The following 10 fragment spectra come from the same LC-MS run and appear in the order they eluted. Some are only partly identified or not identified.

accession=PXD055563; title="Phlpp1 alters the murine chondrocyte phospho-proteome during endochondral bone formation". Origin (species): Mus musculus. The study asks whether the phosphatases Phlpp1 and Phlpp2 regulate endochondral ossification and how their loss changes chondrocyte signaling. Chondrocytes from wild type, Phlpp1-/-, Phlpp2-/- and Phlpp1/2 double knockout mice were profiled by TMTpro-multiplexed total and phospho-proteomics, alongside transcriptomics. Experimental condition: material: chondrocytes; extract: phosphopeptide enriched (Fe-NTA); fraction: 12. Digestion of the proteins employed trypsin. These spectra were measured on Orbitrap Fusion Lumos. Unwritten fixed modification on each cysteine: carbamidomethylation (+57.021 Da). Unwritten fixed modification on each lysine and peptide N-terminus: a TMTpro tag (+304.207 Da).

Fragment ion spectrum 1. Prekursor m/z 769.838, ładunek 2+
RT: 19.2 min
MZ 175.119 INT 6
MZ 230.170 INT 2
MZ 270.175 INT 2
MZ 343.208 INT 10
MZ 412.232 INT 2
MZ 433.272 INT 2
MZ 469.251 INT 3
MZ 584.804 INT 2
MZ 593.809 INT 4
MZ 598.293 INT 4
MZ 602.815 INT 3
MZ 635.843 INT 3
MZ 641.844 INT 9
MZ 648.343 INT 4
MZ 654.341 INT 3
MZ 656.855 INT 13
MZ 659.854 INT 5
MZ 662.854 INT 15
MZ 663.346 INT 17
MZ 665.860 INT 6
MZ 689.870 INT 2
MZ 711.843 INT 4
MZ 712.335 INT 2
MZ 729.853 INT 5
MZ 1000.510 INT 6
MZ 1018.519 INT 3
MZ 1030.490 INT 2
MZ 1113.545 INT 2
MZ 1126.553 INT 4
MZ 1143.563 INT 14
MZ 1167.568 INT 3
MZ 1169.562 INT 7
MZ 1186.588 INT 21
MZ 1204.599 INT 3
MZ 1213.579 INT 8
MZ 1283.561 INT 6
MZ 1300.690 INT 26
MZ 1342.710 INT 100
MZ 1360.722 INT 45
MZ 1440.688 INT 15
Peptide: GAS(ph)SREGS(ph)PAR [0.50]; else GASS(ph)REGS(ph)PAR [0.40]
Peak identities for the first candidate:
| m/z | ion |
|---|---|
| 175.119 | y1 |
| 343.208 | y3 |
| 412.232 | y4-H3PO4 |
| 433.272 | b2 |
| 469.251 | y5-H3PO4 |
| 598.293 | y6-H3PO4 |

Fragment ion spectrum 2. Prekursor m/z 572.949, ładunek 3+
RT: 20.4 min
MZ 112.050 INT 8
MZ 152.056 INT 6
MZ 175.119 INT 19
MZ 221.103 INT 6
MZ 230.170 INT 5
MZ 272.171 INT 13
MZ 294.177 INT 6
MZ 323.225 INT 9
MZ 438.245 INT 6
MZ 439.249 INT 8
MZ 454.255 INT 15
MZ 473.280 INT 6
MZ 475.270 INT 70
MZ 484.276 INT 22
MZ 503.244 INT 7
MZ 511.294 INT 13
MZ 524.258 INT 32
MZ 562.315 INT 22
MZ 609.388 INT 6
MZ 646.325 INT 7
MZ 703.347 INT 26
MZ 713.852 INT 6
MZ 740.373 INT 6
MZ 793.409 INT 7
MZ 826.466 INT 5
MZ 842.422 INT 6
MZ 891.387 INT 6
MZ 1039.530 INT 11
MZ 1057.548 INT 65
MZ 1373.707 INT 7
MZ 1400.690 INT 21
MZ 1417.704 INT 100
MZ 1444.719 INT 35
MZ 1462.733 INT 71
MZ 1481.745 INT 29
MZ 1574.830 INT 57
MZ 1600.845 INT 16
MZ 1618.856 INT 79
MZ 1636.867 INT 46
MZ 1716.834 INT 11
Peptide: STS(ph)PTRGGGGSAAAR [0.70]; else S(ph)TSPTRGGGGSAAAR [0.10]; else ST(ph)SPTRGGGGSAAAR [0.05]
Peak identities for the first candidate:
| m/z | ion |
|---|---|
| 175.119 | y1 |
| 562.315 | b3-H3PO4 |
| 646.325 | y8 |
| 703.347 | y9 |
| 842.422 | y10-NH3 |
| 1039.530 | y12-H2O |
| 1057.548 | y12 |
| 1373.707 | b13-H3PO4 |
| 1716.834 | prec |

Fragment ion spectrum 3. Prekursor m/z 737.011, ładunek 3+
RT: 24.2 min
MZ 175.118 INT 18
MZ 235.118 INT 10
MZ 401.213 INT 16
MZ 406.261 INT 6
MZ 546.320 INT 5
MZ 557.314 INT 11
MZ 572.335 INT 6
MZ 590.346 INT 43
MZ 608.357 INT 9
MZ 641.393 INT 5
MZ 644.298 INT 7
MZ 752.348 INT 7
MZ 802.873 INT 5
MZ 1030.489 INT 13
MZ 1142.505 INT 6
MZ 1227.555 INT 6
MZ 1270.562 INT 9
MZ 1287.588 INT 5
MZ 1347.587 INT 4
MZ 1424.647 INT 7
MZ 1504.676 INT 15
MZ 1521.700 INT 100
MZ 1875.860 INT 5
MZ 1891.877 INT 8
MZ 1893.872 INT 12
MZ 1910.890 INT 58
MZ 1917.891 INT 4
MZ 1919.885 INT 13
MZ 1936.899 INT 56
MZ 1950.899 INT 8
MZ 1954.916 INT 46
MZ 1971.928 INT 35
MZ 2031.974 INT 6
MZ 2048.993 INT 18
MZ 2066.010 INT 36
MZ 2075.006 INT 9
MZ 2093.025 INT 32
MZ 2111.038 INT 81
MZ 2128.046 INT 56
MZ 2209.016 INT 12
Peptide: TTT(ph)PHQETENERPER [0.90]; else TT(ph)TPHQETENERPER [0.05]
Formula: C81[13C]7H143N26[15N]2O36P
Monoisotopic mass: 2208.0133 Da
Order not fixed by the main ion series: T2-T3, Q6-E7, T8-E11, P13-E14
Peak identities for the first candidate:
| m/z | ion |
|---|---|
| 175.118 | y1 |
| 235.118 | internal PH |
| 401.213 | y3 |
| 406.261 | b1 |
| 557.314 | y4 |
| 590.346 | b3-H3PO4 |
| 644.298 | y10²⁺ |
| 752.348 | y12-H2O²⁺ |
| 802.873 | y13-H3PO4²⁺ |
| 1030.489 | y8 |
| 1142.505 | y9-NH3 |
| 1270.562 | y10-NH3 |
| 1287.588 | y10 |
| 1424.647 | y11 |
| 1504.676 | y12-NH3 |
| 1521.700 | y12 |
| 2209.016 | prec |

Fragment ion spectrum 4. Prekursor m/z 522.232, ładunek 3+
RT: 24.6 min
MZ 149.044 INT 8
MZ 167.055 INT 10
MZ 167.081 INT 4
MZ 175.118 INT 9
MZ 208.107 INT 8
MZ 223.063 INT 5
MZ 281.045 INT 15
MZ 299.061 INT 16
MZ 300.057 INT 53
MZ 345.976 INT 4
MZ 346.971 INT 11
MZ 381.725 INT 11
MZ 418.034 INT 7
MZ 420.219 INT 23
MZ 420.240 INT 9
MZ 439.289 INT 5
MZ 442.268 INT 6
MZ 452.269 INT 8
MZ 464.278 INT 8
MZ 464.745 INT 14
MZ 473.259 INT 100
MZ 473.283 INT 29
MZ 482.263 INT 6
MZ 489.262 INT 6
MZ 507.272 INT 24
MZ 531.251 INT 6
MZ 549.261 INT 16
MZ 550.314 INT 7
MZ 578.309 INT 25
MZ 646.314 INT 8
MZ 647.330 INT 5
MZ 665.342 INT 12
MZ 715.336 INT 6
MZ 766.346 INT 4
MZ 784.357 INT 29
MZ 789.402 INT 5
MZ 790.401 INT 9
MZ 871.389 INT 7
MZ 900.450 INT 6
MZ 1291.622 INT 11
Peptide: DSASSS(ph)PESASR [0.85]; else DSASS(ph)SPESASR [0.10]
Formula: C52[13C]7H99N16[15N]2O29P
Monoisotopic mass: 1563.6739 Da
Order not fixed by the main ion series: S5-S6, S9-S11
Peak identities for the first candidate:
| m/z | ion |
|---|---|
| 175.118 | y1 |
| 420.219 | y4 |
| 420.240 | b1 |
| 489.262 | b2-H2O |
| 507.272 | b2 |
| 531.251 | y5-H2O |
| 549.261 | y5 |
| 550.314 | a3 |
| 578.309 | b3 |
| 646.314 | y6 |
| 647.330 | b4-H2O |
| 665.342 | b4 |
| 715.336 | y7-H3PO4 |

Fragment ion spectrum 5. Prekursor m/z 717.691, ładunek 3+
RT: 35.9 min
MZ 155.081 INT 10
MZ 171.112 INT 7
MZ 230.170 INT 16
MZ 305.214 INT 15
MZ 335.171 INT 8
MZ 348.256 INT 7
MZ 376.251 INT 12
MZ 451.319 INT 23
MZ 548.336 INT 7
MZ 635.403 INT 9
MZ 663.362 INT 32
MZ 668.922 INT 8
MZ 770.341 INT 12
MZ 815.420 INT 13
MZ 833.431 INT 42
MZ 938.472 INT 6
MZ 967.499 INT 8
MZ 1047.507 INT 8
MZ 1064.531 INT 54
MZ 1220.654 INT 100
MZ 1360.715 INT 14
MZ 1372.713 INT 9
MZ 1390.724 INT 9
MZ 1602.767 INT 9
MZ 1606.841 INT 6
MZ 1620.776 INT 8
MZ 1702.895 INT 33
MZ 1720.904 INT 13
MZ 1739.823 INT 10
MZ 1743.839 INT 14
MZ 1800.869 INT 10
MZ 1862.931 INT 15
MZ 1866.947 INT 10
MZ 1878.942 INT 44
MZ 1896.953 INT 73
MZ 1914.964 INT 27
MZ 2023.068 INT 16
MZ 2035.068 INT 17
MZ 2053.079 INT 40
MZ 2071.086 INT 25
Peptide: AATDST(ph)PRGEQSDK [0.80]; else AATDS(ph)TPRGEQSDK [0.10]
Peak identities for the first candidate:
| m/z | ion |
|---|---|
| 305.214 | tag ion |
| 348.256 | a1 |
| 376.251 | b1 |
| 451.319 | y1 |
| 548.336 | b3 |
| 663.362 | b4 |
| 833.431 | b6-H3PO4 |
| 967.499 | y6 |
| 1220.654 | y8 |
| 1390.724 | y10-H3PO4 |
| 1602.767 | b13-H3PO4 |

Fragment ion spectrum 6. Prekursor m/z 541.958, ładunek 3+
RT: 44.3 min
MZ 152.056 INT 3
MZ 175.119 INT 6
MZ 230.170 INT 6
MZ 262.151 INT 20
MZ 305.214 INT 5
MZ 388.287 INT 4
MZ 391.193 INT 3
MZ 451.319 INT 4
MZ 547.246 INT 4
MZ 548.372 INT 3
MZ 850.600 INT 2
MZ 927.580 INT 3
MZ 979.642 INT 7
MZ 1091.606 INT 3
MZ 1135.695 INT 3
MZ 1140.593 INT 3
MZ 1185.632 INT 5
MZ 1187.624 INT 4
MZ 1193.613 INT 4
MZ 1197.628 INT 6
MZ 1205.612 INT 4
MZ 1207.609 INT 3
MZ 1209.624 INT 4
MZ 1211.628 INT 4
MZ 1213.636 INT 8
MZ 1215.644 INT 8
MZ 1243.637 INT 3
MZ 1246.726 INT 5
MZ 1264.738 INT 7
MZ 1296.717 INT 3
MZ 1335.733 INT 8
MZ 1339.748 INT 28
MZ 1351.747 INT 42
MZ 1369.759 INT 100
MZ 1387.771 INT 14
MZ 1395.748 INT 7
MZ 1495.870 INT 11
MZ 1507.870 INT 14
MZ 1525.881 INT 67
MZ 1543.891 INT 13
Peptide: KLESS(ph)ESR [0.50]; else KLES(ph)SESR [0.45]
Peak identities for the first candidate:
| m/z | ion |
|---|---|
| 175.119 | y1 |
| 262.151 | y2 |
| 305.214 | tag ion |
| 391.193 | y3 |
| 547.246 | y5-H3PO4 |
| 850.600 | b2 |
| 979.642 | b3 |
| 1135.695 | b5-H3PO4 |
| 1264.738 | b6-H3PO4 |

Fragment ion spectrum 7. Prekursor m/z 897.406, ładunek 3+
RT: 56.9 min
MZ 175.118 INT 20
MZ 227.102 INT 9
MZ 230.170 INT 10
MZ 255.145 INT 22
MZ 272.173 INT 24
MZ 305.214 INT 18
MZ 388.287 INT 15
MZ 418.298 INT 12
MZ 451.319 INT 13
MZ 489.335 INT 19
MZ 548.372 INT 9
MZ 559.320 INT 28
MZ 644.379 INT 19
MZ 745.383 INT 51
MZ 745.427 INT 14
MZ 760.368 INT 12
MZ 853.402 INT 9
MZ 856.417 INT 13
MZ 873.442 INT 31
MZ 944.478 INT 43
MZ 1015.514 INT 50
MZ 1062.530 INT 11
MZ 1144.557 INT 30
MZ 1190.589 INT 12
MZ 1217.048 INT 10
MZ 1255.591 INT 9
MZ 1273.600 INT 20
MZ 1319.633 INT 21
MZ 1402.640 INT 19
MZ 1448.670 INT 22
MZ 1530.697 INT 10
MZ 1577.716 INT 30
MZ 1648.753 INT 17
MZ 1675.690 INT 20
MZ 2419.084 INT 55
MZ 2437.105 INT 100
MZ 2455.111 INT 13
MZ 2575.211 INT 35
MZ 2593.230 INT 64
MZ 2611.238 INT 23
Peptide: RNS(ph)TMGEQEEEAAQGESSLPR [0.70]; else RNST(ph)MGEQEEEAAQGESSLPR [0.30]
Peak identities for the first candidate:
| m/z | ion |
|---|---|
| 175.118 | y1 |
| 255.145 | y2-NH3 |
| 272.173 | y2 |
| 305.214 | tag ion |
| 559.320 | y5 |
| 644.379 | b3-H3PO4 |
| 745.383 | y7 |
| 745.427 | b4-H3PO4 |
| 856.417 | y8-NH3 |
| 873.442 | y8 |
| 944.478 | y9 |
| 1015.514 | y10 |
| 1062.530 | b7-H3PO4 |
| 1144.557 | y11 |
| 1190.589 | b8-H3PO4 |
| 1255.591 | y12-H2O |
| 1273.600 | y12 |
| 1319.633 | b9-H3PO4 |
| 1402.640 | y13 |
| 1448.670 | b10-H3PO4 |
| 1530.697 | y14 |
| 1577.716 | b11-H3PO4 |
| 1648.753 | b12-H3PO4 |
| 1675.690 | b11 |

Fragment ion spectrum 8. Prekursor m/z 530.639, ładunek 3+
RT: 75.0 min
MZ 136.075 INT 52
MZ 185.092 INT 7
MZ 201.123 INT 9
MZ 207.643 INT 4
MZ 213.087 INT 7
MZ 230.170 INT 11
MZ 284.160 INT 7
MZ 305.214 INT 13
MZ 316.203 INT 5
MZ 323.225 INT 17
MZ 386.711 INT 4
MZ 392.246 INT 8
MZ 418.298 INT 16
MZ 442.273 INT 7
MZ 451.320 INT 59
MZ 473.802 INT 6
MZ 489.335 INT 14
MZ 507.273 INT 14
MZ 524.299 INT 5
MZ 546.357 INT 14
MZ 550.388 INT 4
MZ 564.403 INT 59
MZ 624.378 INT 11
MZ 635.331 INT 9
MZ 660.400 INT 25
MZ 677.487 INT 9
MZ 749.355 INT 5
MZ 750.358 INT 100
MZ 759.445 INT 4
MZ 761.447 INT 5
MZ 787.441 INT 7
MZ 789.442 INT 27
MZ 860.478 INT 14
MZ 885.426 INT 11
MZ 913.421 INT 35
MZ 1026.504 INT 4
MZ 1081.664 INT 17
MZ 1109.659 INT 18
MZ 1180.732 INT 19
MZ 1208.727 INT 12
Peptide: SDQDYILK [0.99]
Formula: C59[13C]14H118N12[15N]4O22
Monoisotopic mass: 1588.8958 Da
Order not fixed by the main ion series: none
Peak identities:
| m/z | ion |
|---|---|
| 136.075 | Imm-Y |
| 305.214 | tag ion |
| 392.246 | b1 |
| 451.320 | y1 |
| 507.273 | b2 |
| 564.403 | y2 |
| 635.331 | b3 |
| 677.487 | y3 |
| 750.358 | b4 |
| 885.426 | a5 |
| 913.421 | b5 |
| 1026.504 | b6 |

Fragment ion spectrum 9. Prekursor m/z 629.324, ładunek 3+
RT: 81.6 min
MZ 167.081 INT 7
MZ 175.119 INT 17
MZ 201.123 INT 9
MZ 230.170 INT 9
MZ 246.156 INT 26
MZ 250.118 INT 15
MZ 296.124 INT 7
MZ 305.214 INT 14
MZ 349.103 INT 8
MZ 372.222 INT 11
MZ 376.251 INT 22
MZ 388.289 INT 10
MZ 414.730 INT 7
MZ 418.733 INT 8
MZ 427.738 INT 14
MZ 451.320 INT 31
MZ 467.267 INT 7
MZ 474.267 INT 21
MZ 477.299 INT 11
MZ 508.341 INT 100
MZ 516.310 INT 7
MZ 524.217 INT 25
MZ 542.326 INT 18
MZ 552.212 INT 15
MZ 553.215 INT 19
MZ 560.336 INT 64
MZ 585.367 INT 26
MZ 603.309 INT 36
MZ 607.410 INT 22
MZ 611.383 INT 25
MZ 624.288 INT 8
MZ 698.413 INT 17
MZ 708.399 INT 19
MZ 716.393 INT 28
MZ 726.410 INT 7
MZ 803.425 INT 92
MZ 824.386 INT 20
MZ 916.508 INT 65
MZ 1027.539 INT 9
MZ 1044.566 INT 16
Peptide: ATT(ph)PSQLSIEVEAR [0.95]
Formula: C71[13C]7H134N19[15N]2O30P
Monoisotopic mass: 1884.9519 Da
Order not fixed by the main ion series: T3-S5, V11-E12
Peak identities:
| m/z | ion |
|---|---|
| 175.119 | y1 |
| 201.123 | internal LS |
| 246.156 | y2 |
| 305.214 | tag ion |
| 376.251 | b1 |
| 474.267 | y4 |
| 477.299 | b2 |
| 560.336 | b3-H3PO4 |
| 603.309 | y5 |
| 716.393 | y6 |
| 803.425 | y7 |
| 824.386 | b5-H2O |
| 916.508 | y8 |
| 1027.539 | y9-NH3 |
| 1044.566 | y9 |

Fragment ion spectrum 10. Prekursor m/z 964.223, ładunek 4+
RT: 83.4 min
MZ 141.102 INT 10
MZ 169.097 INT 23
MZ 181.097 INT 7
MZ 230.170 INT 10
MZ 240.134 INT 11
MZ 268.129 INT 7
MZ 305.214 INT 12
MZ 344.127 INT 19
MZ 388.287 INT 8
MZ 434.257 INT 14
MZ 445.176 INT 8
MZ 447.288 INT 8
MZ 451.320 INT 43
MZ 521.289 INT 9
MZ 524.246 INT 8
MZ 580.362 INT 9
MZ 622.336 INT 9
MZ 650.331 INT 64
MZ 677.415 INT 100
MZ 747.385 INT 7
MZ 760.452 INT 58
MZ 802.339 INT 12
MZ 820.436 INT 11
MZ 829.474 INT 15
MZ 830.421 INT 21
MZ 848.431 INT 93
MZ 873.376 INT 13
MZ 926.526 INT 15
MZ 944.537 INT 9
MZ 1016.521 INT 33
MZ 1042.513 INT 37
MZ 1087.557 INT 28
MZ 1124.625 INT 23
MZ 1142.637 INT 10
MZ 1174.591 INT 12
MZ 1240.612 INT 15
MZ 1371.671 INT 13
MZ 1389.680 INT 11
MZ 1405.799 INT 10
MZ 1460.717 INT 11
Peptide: ESEPTPAASNTAPMDTTGAQAPALPTPST(ph)PEK [0.95]
Formula: C149[13C]14H264N37[15N]4O61PS
Monoisotopic mass: 3852.8626 Da
Order not fixed by the main ion series: P6-A7, N10-T11, P13-L24, P25-T26, P27-T29
Peak identities:
| m/z | ion |
|---|---|
| 141.102 | internal PA-CO |
| 169.097 | internal PA |
| 240.134 | internal PAA |
| 305.214 | tag ion |
| 344.127 | internal PMD |
| 434.257 | b1 |
| 445.176 | internal PMDT |
| 451.320 | y1 |
| 521.289 | b2 |
| 580.362 | y2 |
| 622.336 | a3 |
| 650.331 | b3 |
| 677.415 | y3 |
| 747.385 | b4 |
| 760.452 | y4-H3PO4 |
| 820.436 | a5 |
| 830.421 | b5-H2O |
| 848.431 | b5 |
| 944.537 | y6-H3PO4 |
| 1016.521 | b7 |
| 1042.513 | y6 |
| 1087.557 | b8 |
| 1142.637 | y8-H3PO4 |
| 1174.591 | b9 |
| 1240.612 | y8 |
| 1371.671 | b11-H2O |
| 1389.680 | b11 |
| 1460.717 | b12 |